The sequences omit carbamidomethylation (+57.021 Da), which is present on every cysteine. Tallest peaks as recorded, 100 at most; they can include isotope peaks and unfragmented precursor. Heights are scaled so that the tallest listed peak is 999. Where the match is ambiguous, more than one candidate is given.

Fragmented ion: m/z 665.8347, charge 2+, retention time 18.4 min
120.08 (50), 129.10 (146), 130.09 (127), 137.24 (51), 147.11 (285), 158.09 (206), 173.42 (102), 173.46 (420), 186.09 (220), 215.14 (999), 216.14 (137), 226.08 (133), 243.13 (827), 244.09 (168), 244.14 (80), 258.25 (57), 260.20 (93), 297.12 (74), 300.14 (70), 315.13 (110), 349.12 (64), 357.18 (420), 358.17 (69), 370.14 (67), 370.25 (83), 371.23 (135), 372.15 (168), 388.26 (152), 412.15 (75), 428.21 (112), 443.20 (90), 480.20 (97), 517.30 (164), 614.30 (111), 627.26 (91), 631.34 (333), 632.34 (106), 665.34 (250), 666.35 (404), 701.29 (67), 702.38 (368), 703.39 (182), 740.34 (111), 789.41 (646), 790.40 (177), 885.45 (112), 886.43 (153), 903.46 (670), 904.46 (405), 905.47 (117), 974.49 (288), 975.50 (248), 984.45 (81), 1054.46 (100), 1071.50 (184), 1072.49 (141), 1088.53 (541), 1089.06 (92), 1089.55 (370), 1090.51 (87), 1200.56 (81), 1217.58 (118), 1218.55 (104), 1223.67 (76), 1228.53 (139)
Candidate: IENANSANEQIK - secure
Modified residues: none
Formula: C54H91N17O22
Calculated monoisotopic mass: 1329.6525 Da
Share of listed intensity explained: 72%
Cleavages seen: 11 of 11
Protein match: Oligoendopeptidase, M3 family (HMPREF0397_0887, D5RCF2)
Position in protein: 27-38
Organism: Fusobacterium nucleatum
Peak assignments: a2 (215.14), b2 (243.13), y8 (903.46), y7 (789.41), y10 (1088.53), b3 (357.18), y8 isotope (904.46), y6 (702.38), y5 (631.34), y9 (974.49), y1 (147.11), y9 isotope (975.50), internal NA (186.09), internal NA-CO (158.09), y10-NH3 (1071.50), y6 isotope (703.39), internal NEQ (372.15), internal EN (244.09), y4 (517.30), y8-NH3 (886.43), y3 (388.26), y1-H2O (129.10), a2 isotope (216.14), y3-NH3 (371.23), internal EN-H2O (226.08), y1-NH3 (130.09), y11 (1217.58), y8 2nd isotope (905.47), b4 (428.21), y8-H2O (885.45), internal ENA (315.13), y5 isotope (632.34), y2 (260.20), y11-NH3 (1200.56), b2 isotope (244.14), internal ENA-H2O (297.12)

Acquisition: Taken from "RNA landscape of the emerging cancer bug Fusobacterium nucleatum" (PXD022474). Taxonomy: Fusobacterium nucleatum subsp. nucleatum ATCC 23726. Proteins alkylated, acetone precipitated and trypsin digested; peptides desalted and analysed by nano LC-MS/MS on an Orbitrap Fusion with PicoView ion source. Sample conditions: strain: ATCC 23726. Enzyme used for proteolysis: trypsin. Acquisition details: instrument Orbitrap Fusion, fragmentation HCD.